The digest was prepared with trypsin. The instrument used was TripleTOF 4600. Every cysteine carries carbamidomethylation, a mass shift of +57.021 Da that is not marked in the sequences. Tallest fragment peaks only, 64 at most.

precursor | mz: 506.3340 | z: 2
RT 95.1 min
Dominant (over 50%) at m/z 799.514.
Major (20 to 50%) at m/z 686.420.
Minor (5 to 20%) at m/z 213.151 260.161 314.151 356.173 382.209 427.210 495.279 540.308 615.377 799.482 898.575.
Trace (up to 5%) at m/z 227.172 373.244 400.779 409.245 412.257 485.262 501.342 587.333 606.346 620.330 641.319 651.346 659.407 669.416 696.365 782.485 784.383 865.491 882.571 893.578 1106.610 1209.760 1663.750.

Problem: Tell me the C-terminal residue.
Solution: The residue is lysine (K).

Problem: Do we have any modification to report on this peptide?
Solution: None.

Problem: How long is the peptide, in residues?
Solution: The peptide has 9 residues.

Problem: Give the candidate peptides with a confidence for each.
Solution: LVIANQLLK
Reliability: confident

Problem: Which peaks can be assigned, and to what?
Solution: y4 501.34, y5 615.38, y6 686.42, y7-NH3 782.49, y7 799.51, y8 898.58

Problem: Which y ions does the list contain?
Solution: y4, y5, y6, y7 and y8.